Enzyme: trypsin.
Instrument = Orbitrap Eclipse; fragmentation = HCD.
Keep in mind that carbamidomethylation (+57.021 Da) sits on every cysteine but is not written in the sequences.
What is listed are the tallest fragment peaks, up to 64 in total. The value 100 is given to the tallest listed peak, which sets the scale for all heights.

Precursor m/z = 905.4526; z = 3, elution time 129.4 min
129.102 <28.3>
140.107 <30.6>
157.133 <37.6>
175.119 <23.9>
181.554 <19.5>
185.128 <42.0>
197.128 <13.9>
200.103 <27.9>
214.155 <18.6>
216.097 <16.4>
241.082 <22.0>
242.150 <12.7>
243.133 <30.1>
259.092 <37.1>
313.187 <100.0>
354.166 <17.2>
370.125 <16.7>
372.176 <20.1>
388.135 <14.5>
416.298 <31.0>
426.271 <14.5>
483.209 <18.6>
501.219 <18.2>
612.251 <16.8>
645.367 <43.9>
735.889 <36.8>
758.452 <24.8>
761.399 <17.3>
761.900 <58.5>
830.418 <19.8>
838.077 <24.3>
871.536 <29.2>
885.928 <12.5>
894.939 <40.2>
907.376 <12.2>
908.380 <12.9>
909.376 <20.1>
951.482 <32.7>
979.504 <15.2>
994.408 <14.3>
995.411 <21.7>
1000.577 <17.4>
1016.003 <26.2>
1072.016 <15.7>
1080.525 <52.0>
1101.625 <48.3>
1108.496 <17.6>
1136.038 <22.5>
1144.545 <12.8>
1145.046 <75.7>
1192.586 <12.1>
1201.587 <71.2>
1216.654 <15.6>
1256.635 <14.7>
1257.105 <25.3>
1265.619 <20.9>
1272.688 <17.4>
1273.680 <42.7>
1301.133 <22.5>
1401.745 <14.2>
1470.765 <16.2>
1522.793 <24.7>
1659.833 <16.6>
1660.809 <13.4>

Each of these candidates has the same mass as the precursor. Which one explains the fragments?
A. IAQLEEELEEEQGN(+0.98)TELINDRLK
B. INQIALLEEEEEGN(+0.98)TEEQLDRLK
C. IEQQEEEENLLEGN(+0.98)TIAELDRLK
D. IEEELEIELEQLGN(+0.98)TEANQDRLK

IAQLEEELEEEQGN(+0.98)TELINDRLK, labeled A.

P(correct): 99%
Marked peaks: b3 at 313.187 | y19^2+ at 1145.046 | y20^2+ at 1201.587 | y18^2+ at 1080.525 | y9 at 1101.625 | y5 at 645.367 | y11 at 1273.680 | b2 at 185.128 | y15^2+ at 894.939 | a2 at 157.133 | int(EE) at 259.092 | y16^2+ at 951.482 | y3 at 416.298 | int(LE) at 243.133 | y7 at 871.536 | y1-H2O at 129.102 | int(AQ) at 200.103 | y17^2+ at 1016.003 | y21-NH3^2+ at 1257.105 | y6 at 758.452 | y22^2+ at 1301.133 | y19-H2O^2+ at 1136.038 | int(EE-H2O) at 241.082 | y21^2+ at 1265.619 | int(LEE) at 372.176 | y14^2+ at 830.418 | int(QL-CO) at 214.155 | int(LEEE) at 501.219 | y8 at 1000.577 | int(LEE-H2O) at 354.166 | int(EEE-H2O) at 370.125 | y14 at 1659.833 | y18-NH3^2+ at 1072.016 | y10 at 1216.654 | y11-NH3 at 1256.635 | int(EEE) at 388.135 | b4 at 426.271 | y12 at 1401.745 | int(QL) at 242.150 | y15-H2O^2+ at 885.928 | y20-H2O^2+ at 1192.586